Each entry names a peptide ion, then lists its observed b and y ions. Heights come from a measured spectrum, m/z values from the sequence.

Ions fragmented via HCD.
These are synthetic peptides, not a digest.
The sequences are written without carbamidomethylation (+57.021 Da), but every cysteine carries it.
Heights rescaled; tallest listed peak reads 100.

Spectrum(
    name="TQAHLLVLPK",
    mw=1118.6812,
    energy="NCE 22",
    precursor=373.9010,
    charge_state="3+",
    peaks=[(147.113, 7, "y1"), (219.608, 3, "b4++"), (230.114, 18, "b2"), (244.166, 55, "y2"), (276.150, 5, "b5++"), (285.205, 2, "y5++"), (332.692, 4, "b6++"), (341.747, 3, "y6++"), (357.250, 17, "y3"), (382.227, 3, "b7++"), (410.276, 20, "y7++"), (438.210, 17, "b4"), (438.769, 2, "b8++"), (445.795, 100, "y8++"), (456.318, 27, "y4"), (509.824, 30, "y9++"), (551.294, 10, "b5"), (569.402, 20, "y5"), (664.378, 6, "b6"), (682.486, 18, "y6"), (763.446, 9, "b7"), (819.545, 2, "y7"), (876.530, 3, "b8")]
)

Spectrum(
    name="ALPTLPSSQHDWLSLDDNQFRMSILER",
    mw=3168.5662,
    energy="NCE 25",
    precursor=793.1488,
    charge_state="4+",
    peaks=[(175.119, 5, "y1"), (185.128, 14, "b2"), (496.313, 5, "b5"), (647.340, 9, "y10++"), (762.367, 5, "y12++"), (862.425, 18, "y14++"), (892.094, 100, "y22+++"), (918.967, 5, "y15++"), (929.789, 23, "y23+++"), (963.471, 14, "y24+++"), (995.822, 55, "y25+++"), (1012.007, 5, "y16++")]
)

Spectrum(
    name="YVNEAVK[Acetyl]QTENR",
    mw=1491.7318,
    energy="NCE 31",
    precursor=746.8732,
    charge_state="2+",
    peaks=[(175.119, 8, "y1"), (263.139, 23, "b2"), (289.162, 19, "y2"), (377.182, 16, "b3"), (418.204, 9, "y3"), (506.225, 10, "b4"), (519.252, 25, "y4"), (577.262, 9, "b5"), (647.311, 43, "y5"), (676.330, 4, "b6"), (817.416, 100, "y6"), (916.485, 73, "y7"), (987.522, 66, "y8"), (1116.564, 29, "y9"), (1230.607, 75, "y10")]
)

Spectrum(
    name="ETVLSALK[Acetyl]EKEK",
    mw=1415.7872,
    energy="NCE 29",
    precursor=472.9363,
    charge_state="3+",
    peaks=[(147.113, 6, "y1"), (231.098, 4, "b2"), (276.155, 3, "y2"), (352.203, 3, "y5++"), (404.250, 5, "y3"), (408.745, 17, "y6++"), (444.263, 24, "y7++"), (487.779, 100, "y8++"), (533.293, 9, "y4"), (544.322, 70, "y9++"), (593.856, 16, "y10++"), (644.380, 3, "y11++"), (703.398, 19, "y5"), (816.483, 13, "y6"), (887.520, 9, "y7"), (974.552, 14, "y8"), (1087.636, 1, "y9")]
)

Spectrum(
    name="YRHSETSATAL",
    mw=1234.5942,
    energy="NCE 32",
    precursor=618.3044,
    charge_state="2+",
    peaks=[(132.102, 38, "y1"), (203.139, 71, "y2"), (304.187, 12, "y3"), (320.172, 17, "b2"), (337.156, 12, "b5++"), (387.680, 46, "b6++"), (431.196, 83, "b7++"), (457.231, 12, "b3"), (466.715, 100, "b8++"), (517.239, 88, "b9++"), (544.263, 42, "b4"), (552.757, 42, "b10++"), (673.305, 46, "b5"), (774.353, 33, "b6"), (861.385, 33, "b7"), (932.422, 96, "b8"), (1033.470, 54, "b9"), (1104.507, 33, "b10")]
)

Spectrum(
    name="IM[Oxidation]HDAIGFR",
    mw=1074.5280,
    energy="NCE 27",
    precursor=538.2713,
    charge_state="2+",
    peaks=[(175.119, 5, "y1"), (261.127, 17, "b2"), (322.187, 1, "y2"), (379.209, 13, "y3"), (398.186, 5, "b3"), (408.212, 100, "y7++"), (481.729, 55, "y8++"), (492.293, 7, "y4"), (513.213, 5, "b4"), (563.330, 19, "y5"), (584.250, 4, "b5"), (678.357, 26, "y6"), (697.334, 3, "b6"), (815.416, 61, "y7"), (962.451, 2, "y8")]
)

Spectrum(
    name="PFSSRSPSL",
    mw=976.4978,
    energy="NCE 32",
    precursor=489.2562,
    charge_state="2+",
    peaks=[(132.102, 22, "y1"), (219.134, 4, "y2"), (245.128, 10, "b2"), (288.150, 5, "b5++"), (316.187, 15, "y3"), (331.666, 8, "b6++"), (332.160, 10, "b3"), (380.193, 19, "b7++"), (403.219, 4, "y4"), (423.709, 8, "b8++"), (559.320, 13, "y5"), (575.294, 11, "b5"), (646.352, 100, "y6"), (662.326, 26, "b6"), (733.384, 43, "y7"), (759.378, 5, "b7"), (846.410, 16, "b8"), (880.452, 34, "y8")]
)

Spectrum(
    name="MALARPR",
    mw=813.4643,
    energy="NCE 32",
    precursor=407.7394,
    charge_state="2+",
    peaks=[(175.119, 39, "y1"), (203.085, 100, "b2"), (250.159, 11, "y4++"), (272.172, 54, "y2"), (306.701, 49, "y5++"), (316.169, 22, "b3"), (342.219, 91, "y6++"), (387.206, 3, "b4"), (428.273, 9, "y3"), (499.310, 42, "y4"), (543.307, 18, "b5"), (612.394, 53, "y5"), (640.360, 11, "b6"), (683.431, 52, "y6")]
)

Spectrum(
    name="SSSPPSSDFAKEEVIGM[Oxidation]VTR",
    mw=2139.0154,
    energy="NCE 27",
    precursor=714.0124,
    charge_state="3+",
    peaks=[(175.071, 10, "b2"), (175.119, 4, "y1"), (262.103, 4, "b3"), (276.167, 4, "y2"), (346.692, 4, "y6++"), (359.156, 2, "b4"), (522.270, 4, "y4"), (579.292, 29, "y5"), (589.316, 4, "y10++"), (675.296, 2, "b13++"), (692.376, 26, "y6"), (698.369, 4, "y12++"), (755.882, 4, "y13++"), (791.444, 8, "y7"), (799.398, 8, "y14++"), (842.914, 14, "y15++"), (891.441, 100, "y16++"), (920.487, 6, "y8"), (939.967, 75, "y17++"), (983.483, 24, "y18++"), (1049.530, 6, "y9")]
)

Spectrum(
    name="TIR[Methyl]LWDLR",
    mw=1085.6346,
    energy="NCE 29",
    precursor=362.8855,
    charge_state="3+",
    peaks=[(175.119, 26, "y1"), (193.132, 1, "b3++"), (215.139, 4, "b2"), (288.203, 100, "y2"), (385.256, 13, "b3"), (403.230, 38, "y3"), (436.759, 51, "y6++"), (493.301, 48, "y7++"), (498.340, 5, "b4"), (589.309, 14, "y4"), (702.393, 9, "y5"), (799.446, 1, "b6")]
)

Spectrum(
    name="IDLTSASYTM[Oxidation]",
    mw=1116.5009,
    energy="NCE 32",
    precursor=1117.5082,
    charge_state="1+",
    peaks=[(166.053, 33, "y1"), (229.118, 23, "b2"), (267.101, 100, "y2"), (342.202, 15, "b3"), (430.164, 21, "y3"), (443.250, 16, "b4"), (517.196, 13, "y4"), (530.282, 4, "b5"), (588.233, 6, "y5"), (601.319, 7, "b6"), (688.351, 6, "b7"), (776.313, 2, "y7"), (851.415, 1, "b8"), (952.462, 2, "b9")]
)

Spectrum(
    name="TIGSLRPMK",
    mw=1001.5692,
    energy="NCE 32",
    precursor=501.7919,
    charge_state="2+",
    peaks=[(147.113, 3, "y1"), (215.139, 16, "b2"), (272.160, 2, "b3"), (375.206, 3, "y3"), (394.726, 6, "y7++"), (451.268, 8, "y8++"), (531.307, 2, "y4"), (628.378, 2, "b6"), (644.391, 3, "y5"), (731.423, 5, "y6"), (788.445, 100, "y7"), (856.471, 2, "b8"), (901.529, 2, "y8")]
)

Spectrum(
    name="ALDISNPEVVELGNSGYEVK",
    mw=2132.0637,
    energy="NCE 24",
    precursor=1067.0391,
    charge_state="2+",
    peaks=[(147.113, 7, "y1"), (185.128, 4, "b2"), (246.181, 7, "y2"), (300.155, 44, "b3"), (375.224, 5, "y3"), (413.239, 15, "b4"), (500.271, 13, "b5"), (538.287, 4, "y4"), (595.309, 7, "y5"), (614.314, 24, "b6"), (682.341, 6, "y6"), (711.367, 3, "b7"), (760.386, 15, "y14++"), (796.384, 7, "y7"), (817.407, 5, "y15++"), (840.410, 5, "b8"), (853.405, 44, "y8"), (860.923, 2, "y16++"), (917.465, 2, "y17++"), (939.478, 15, "b9"), (966.489, 24, "y9"), (974.979, 2, "y18++"), (1031.521, 1, "y19++"), (1038.547, 8, "b10"), (1095.532, 44, "y10"), (1167.589, 6, "b11"), (1194.600, 47, "y11"), (1280.673, 6, "b12"), (1293.668, 12, "y12"), (1337.695, 2, "b13"), (1422.711, 5, "y13"), (1519.764, 100, "y14"), (1633.807, 13, "y15"), (1720.839, 17, "y16"), (1986.965, 1, "b19")]
)

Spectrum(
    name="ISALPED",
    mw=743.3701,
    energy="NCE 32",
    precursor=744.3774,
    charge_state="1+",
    peaks=[(201.123, 4, "b2"), (263.087, 6, "y2"), (272.160, 17, "b3"), (360.140, 100, "y3"), (473.224, 3, "y4")]
)